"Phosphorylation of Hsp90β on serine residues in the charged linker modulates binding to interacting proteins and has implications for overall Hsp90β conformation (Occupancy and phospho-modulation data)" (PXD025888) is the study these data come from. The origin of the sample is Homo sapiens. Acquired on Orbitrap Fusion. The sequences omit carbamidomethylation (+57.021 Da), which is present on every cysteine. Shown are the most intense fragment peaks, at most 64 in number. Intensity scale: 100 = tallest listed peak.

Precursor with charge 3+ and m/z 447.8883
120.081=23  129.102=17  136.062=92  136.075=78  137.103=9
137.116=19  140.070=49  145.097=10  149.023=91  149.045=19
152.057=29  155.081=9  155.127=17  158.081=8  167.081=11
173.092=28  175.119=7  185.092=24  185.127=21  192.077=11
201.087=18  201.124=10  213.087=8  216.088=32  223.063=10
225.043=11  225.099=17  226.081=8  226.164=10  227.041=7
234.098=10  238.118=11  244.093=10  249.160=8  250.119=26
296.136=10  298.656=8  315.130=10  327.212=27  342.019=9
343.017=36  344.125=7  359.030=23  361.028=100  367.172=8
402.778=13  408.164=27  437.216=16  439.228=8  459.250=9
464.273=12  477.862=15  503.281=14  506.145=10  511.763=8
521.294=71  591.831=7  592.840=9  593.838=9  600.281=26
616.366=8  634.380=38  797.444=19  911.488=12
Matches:
- ETAENYLGHTAK(+8.01) [confident, 99%]
Modifications: a heavy SILAC label on K12; Molecular formula: C51[13C]6H88N14[15N]2O21; Monoisotopic mass: 1340.6452 Da; Error: -1.6 ppm; Backbone bonds with an ion: 8 of 11; From protein: Stress-70 protein, mitochondrial (HSPA9, P38646); Location: 176-187; Precursor neutral mass: 1340.643 Da
Assigned peaks:
136.075 imm. Y
521.294 y5
634.380 y6
327.212 y3
137.116 y1-H2O
797.444 y7
155.127 y1
503.281 y5-H2O
911.488 y8
464.273 y4
296.136 int(GHT)
226.164 y2
315.130 int(AEN)
511.763 y9-H2O^2
367.172 int(GHTA)
213.087 b2-H2O
616.366 y6-H2O